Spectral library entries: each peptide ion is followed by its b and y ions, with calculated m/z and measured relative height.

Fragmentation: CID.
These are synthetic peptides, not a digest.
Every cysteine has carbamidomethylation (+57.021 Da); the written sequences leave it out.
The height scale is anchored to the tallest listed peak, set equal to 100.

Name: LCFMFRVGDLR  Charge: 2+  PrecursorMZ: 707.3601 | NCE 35
m/z: 274.122; Int: 1 <b(2)>
m/z: 280.164; Int: 1 <y(5)++>
m/z: 288.203; Int: 49 <y(2)>
m/z: 358.214; Int: 1 <y(6)++>
m/z: 403.230; Int: 1 <y(3)>
m/z: 421.190; Int: 1 <b(3)>
m/z: 428.204; Int: 1 <b(6)++>
m/z: 460.251; Int: 1 <y(4)>
m/z: 497.269; Int: 1 <y(8)++>
m/z: 506.249; Int: 1 <b(8)++>
m/z: 552.231; Int: 1 <b(4)>
m/z: 559.320; Int: 1 <y(5)>
m/z: 563.762; Int: 1 <b(9)++>
m/z: 570.803; Int: 2 <y(9)++>
m/z: 620.304; Int: 1 <b(10)++>
m/z: 650.818; Int: 1 <y(10)++>
m/z: 699.299; Int: 6 <b(5)>
m/z: 715.421; Int: 1 <y(6)>
m/z: 855.400; Int: 1 <b(6)>
m/z: 862.489; Int: 1 <y(7)>
m/z: 954.469; Int: 1 <b(7)>
m/z: 993.530; Int: 1 <y(8)>
m/z: 1011.490; Int: 1 <b(8)>
m/z: 1126.517; Int: 100 <b(9)>
m/z: 1140.598; Int: 1 <y(9)>
m/z: 1239.601; Int: 2 <b(10)>
m/z: 1300.629; Int: 1 <y(10)>

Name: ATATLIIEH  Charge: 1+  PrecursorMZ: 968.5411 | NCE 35
m/z: 285.119; Int: 6 <y(2)>
m/z: 345.177; Int: 5 <b(4)>
m/z: 398.203; Int: 99 <y(3)>
m/z: 458.261; Int: 42 <b(5)>
m/z: 511.287; Int: 51 <y(4)>
m/z: 571.345; Int: 100 <b(6)>
m/z: 624.372; Int: 25 <y(5)>
m/z: 684.429; Int: 59 <b(7)>
m/z: 725.419; Int: 32 <y(6)>
m/z: 796.456; Int: 26 <y(7)>
m/z: 813.472; Int: 68 <b(8)>
m/z: 897.504; Int: 3 <y(8)>

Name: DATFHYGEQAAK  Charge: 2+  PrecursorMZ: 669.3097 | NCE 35
m/z: 187.071; Int: 1 <b(2)>
m/z: 368.158; Int: 2 <b(6)++>
m/z: 383.690; Int: 1 <y(7)++>
m/z: 396.669; Int: 1 <b(7)++>
m/z: 461.190; Int: 1 <b(8)++>
m/z: 546.288; Int: 5 <y(5)>
m/z: 560.738; Int: 3 <b(10)++>
m/z: 572.246; Int: 27 <b(5)>
m/z: 596.257; Int: 1 <b(11)++>
m/z: 603.310; Int: 80 <y(6)>
m/z: 735.310; Int: 27 <b(6)>
m/z: 766.373; Int: 100 <y(7)>
m/z: 792.331; Int: 4 <b(7)>
m/z: 903.432; Int: 77 <y(8)>
m/z: 921.374; Int: 15 <b(8)>
m/z: 1049.432; Int: 9 <b(9)>
m/z: 1050.500; Int: 23 <y(9)>
m/z: 1120.469; Int: 14 <b(10)>
m/z: 1151.548; Int: 3 <y(10)>
m/z: 1191.506; Int: 22 <b(11)>
m/z: 1222.585; Int: 1 <y(11)>

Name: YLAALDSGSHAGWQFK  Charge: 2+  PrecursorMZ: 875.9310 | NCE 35
m/z: 277.155; Int: 11 <b(2)>
m/z: 294.181; Int: 9 <y(2)>
m/z: 348.192; Int: 19 <b(3)>
m/z: 419.229; Int: 14 <b(4)>
m/z: 422.240; Int: 10 <y(3)>
m/z: 508.246; Int: 1 <b(10)++>
m/z: 509.249; Int: 1 <y(9)++>
m/z: 532.313; Int: 9 <b(5)>
m/z: 543.764; Int: 1 <b(11)++>
m/z: 552.765; Int: 13 <y(10)++>
m/z: 572.275; Int: 1 <b(12)++>
m/z: 608.319; Int: 13 <y(4)>
m/z: 610.278; Int: 6 <y(11)++>
m/z: 647.340; Int: 15 <b(6)>
m/z: 665.315; Int: 51 <b(13)++>
m/z: 665.341; Int: 51 <y(5)>
m/z: 666.820; Int: 27 <y(12)++>
m/z: 702.339; Int: 45 <y(13)++>
m/z: 729.344; Int: 12 <b(14)++>
m/z: 734.372; Int: 3 <b(7)>
m/z: 736.378; Int: 45 <y(6)>
m/z: 737.857; Int: 73 <y(14)++>
m/z: 791.393; Int: 3 <b(8)>
m/z: 794.399; Int: 14 <y(15)++>
m/z: 802.878; Int: 6 <b(15)++>
m/z: 878.425; Int: 1 <b(9)>
m/z: 960.469; Int: 22 <y(8)>
m/z: 1015.484; Int: 22 <b(10)>
m/z: 1017.490; Int: 44 <y(9)>
m/z: 1086.521; Int: 40 <b(11)>
m/z: 1104.522; Int: 95 <y(10)>
m/z: 1143.543; Int: 14 <b(12)>
m/z: 1219.549; Int: 100 <y(11)>
m/z: 1329.622; Int: 29 <b(13)>
m/z: 1332.633; Int: 40 <y(12)>
m/z: 1403.670; Int: 15 <y(13)>
m/z: 1457.681; Int: 24 <b(14)>
m/z: 1474.707; Int: 15 <y(14)>
m/z: 1587.791; Int: 1 <y(15)>
m/z: 1604.749; Int: 9 <b(15)>

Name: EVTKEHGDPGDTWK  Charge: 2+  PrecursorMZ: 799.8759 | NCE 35
m/z: 229.118; Int: 1 <b(2)>
m/z: 330.166; Int: 1 <b(3)>
m/z: 333.192; Int: 6 <y(2)>
m/z: 391.196; Int: 1 <b(7)++>
m/z: 434.240; Int: 22 <y(3)>
m/z: 438.198; Int: 1 <y(8)++>
m/z: 448.709; Int: 1 <b(8)++>
m/z: 458.261; Int: 2 <b(4)>
m/z: 497.235; Int: 1 <b(9)++>
m/z: 571.249; Int: 9 <y(10)++>
m/z: 583.260; Int: 7 <b(11)++>
m/z: 587.304; Int: 3 <b(5)>
m/z: 606.288; Int: 1 <y(5)>
m/z: 633.784; Int: 1 <b(12)++>
m/z: 635.297; Int: 3 <y(11)++>
m/z: 685.820; Int: 16 <y(12)++>
m/z: 703.341; Int: 100 <y(6)>
m/z: 724.362; Int: 6 <b(6)>
m/z: 726.823; Int: 39 <b(13)++>
m/z: 735.355; Int: 38 <y(13)++>
m/z: 781.384; Int: 38 <b(7)>
m/z: 818.368; Int: 2 <y(7)>
m/z: 875.389; Int: 5 <y(8)>
m/z: 896.411; Int: 66 <b(8)>
m/z: 993.464; Int: 1 <b(9)>
m/z: 1012.448; Int: 9 <y(9)>
m/z: 1050.485; Int: 1 <b(10)>
m/z: 1141.491; Int: 4 <y(10)>
m/z: 1165.512; Int: 24 <b(11)>
m/z: 1266.560; Int: 3 <b(12)>
m/z: 1269.586; Int: 1 <y(11)>
m/z: 1370.634; Int: 1 <y(12)>
m/z: 1452.639; Int: 1 <b(13)>
m/z: 1469.702; Int: 1 <y(13)>

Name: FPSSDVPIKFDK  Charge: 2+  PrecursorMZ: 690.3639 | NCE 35
m/z: 245.128; Int: 8 <b(2)>
m/z: 262.140; Int: 7 <y(2)>
m/z: 332.160; Int: 5 <b(3)>
m/z: 374.224; Int: 1 <y(6)++>
m/z: 409.208; Int: 20 <y(3)>
m/z: 419.193; Int: 3 <b(4)>
m/z: 423.758; Int: 2 <y(7)++>
m/z: 481.271; Int: 1 <y(8)++>
m/z: 486.263; Int: 9 <b(9)++>
m/z: 524.787; Int: 4 <y(9)++>
m/z: 534.219; Int: 23 <b(5)>
m/z: 537.303; Int: 11 <y(4)>
m/z: 559.798; Int: 14 <b(10)++>
m/z: 568.303; Int: 22 <y(10)++>
m/z: 616.830; Int: 100 <y(11)++>
m/z: 617.311; Int: 100 <b(11)++>
m/z: 633.288; Int: 26 <b(6)>
m/z: 650.387; Int: 5 <y(5)>
m/z: 730.341; Int: 6 <b(7)>
m/z: 747.440; Int: 71 <y(6)>
m/z: 843.425; Int: 9 <b(8)>
m/z: 846.508; Int: 32 <y(7)>
m/z: 961.535; Int: 12 <y(8)>
m/z: 971.520; Int: 12 <b(9)>
m/z: 1048.567; Int: 17 <y(9)>
m/z: 1118.588; Int: 11 <b(10)>
m/z: 1135.599; Int: 38 <y(10)>
m/z: 1232.652; Int: 3 <y(11)>
m/z: 1233.615; Int: 13 <b(11)>

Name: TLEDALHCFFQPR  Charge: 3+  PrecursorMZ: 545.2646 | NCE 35
m/z: 175.119; Int: 1 <y(1)>
m/z: 200.619; Int: 1 <y(3)++>
m/z: 215.139; Int: 7 <b(2)>
m/z: 272.172; Int: 1 <y(2)>
m/z: 274.153; Int: 1 <y(4)++>
m/z: 344.182; Int: 1 <b(3)>
m/z: 347.687; Int: 1 <y(5)++>
m/z: 390.698; Int: 1 <b(7)++>
m/z: 400.230; Int: 1 <y(3)>
m/z: 427.703; Int: 1 <y(6)++>
m/z: 459.209; Int: 1 <b(4)>
m/z: 470.713; Int: 1 <b(8)++>
m/z: 496.232; Int: 3 <y(7)++>
m/z: 530.246; Int: 2 <b(5)>
m/z: 547.299; Int: 1 <y(4)>
m/z: 552.774; Int: 1 <y(8)++>
m/z: 588.293; Int: 2 <y(9)++>
m/z: 617.782; Int: 1 <b(10)++>
m/z: 643.330; Int: 2 <b(6)>
m/z: 645.806; Int: 11 <y(10)++>
m/z: 681.811; Int: 1 <b(11)++>
m/z: 694.367; Int: 1 <y(5)>
m/z: 710.327; Int: 100 <y(11)++>
m/z: 730.337; Int: 1 <b(12)++>
m/z: 766.869; Int: 3 <y(12)++>
m/z: 780.389; Int: 1 <b(7)>
m/z: 854.398; Int: 1 <y(6)>
m/z: 940.419; Int: 1 <b(8)>
m/z: 991.457; Int: 1 <y(7)>
m/z: 1087.488; Int: 1 <b(9)>
m/z: 1104.541; Int: 1 <y(8)>
m/z: 1234.556; Int: 1 <b(10)>

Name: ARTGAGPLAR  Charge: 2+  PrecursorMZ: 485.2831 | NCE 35
m/z: 175.119; Int: 40 <y(1)>
m/z: 228.146; Int: 22 <b(2)>
m/z: 229.130; Int: 13 <b(5)++>
m/z: 246.156; Int: 12 <y(2)>
m/z: 257.161; Int: 1 <y(5)++>
m/z: 306.167; Int: 15 <b(7)++>
m/z: 321.190; Int: 1 <y(7)++>
m/z: 329.193; Int: 6 <b(3)>
m/z: 359.240; Int: 1 <y(3)>
m/z: 362.709; Int: 14 <b(8)++>
m/z: 371.714; Int: 3 <y(8)++>
m/z: 386.215; Int: 3 <b(4)>
m/z: 398.227; Int: 5 <b(9)++>
m/z: 449.764; Int: 11 <y(9)++>
m/z: 456.293; Int: 17 <y(4)>
m/z: 457.252; Int: 11 <b(5)>
m/z: 513.314; Int: 36 <y(5)>
m/z: 514.273; Int: 30 <b(6)>
m/z: 584.352; Int: 16 <y(6)>
m/z: 611.326; Int: 3 <b(7)>
m/z: 641.373; Int: 49 <y(7)>
m/z: 724.410; Int: 54 <b(8)>
m/z: 742.421; Int: 100 <y(8)>
m/z: 795.447; Int: 56 <b(9)>

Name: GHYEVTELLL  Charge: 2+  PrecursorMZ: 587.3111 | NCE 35
m/z: 195.088; Int: 1 <b(2)>
m/z: 245.186; Int: 4 <y(2)>
m/z: 344.158; Int: 1 <b(6)++>
m/z: 358.151; Int: 1 <b(3)>
m/z: 358.270; Int: 1 <y(3)>
m/z: 408.680; Int: 1 <b(7)++>
m/z: 465.222; Int: 27 <b(8)++>
m/z: 487.194; Int: 2 <b(4)>
m/z: 487.313; Int: 2 <y(4)>
m/z: 521.764; Int: 100 <b(9)++>
m/z: 558.800; Int: 6 <y(9)++>
m/z: 586.262; Int: 1 <b(5)>
m/z: 687.310; Int: 1 <b(6)>
m/z: 687.429; Int: 1 <y(6)>
m/z: 816.352; Int: 3 <b(7)>
m/z: 816.471; Int: 3 <y(7)>
m/z: 929.436; Int: 20 <b(8)>
m/z: 979.535; Int: 1 <y(8)>
m/z: 1042.520; Int: 4 <b(9)>

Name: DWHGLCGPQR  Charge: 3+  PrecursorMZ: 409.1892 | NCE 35
m/z: 152.092; Int: 1 <y(2)++>
m/z: 175.119; Int: 12 <y(1)>
m/z: 200.619; Int: 26 <y(3)++>
m/z: 229.130; Int: 22 <y(4)++>
m/z: 302.114; Int: 2 <b(2)>
m/z: 303.178; Int: 11 <y(2)>
m/z: 305.143; Int: 13 <b(5)++>
m/z: 309.145; Int: 37 <y(5)++>
m/z: 365.687; Int: 6 <y(6)++>
m/z: 385.158; Int: 74 <b(6)++>
m/z: 394.198; Int: 13 <y(7)++>
m/z: 400.230; Int: 96 <y(3)>
m/z: 413.669; Int: 1 <b(7)++>
m/z: 439.172; Int: 3 <b(3)>
m/z: 457.252; Int: 100 <y(4)>
m/z: 462.727; Int: 14 <y(8)++>
m/z: 496.194; Int: 7 <b(4)>
m/z: 526.224; Int: 7 <b(9)++>
m/z: 555.767; Int: 4 <y(9)++>
m/z: 609.278; Int: 22 <b(5)>
m/z: 617.282; Int: 17 <y(5)>
m/z: 730.366; Int: 1 <y(6)>
m/z: 769.309; Int: 8 <b(6)>
m/z: 787.388; Int: 1 <y(7)>
m/z: 826.330; Int: 5 <b(7)>
m/z: 923.383; Int: 1 <b(8)>
m/z: 924.447; Int: 1 <y(8)>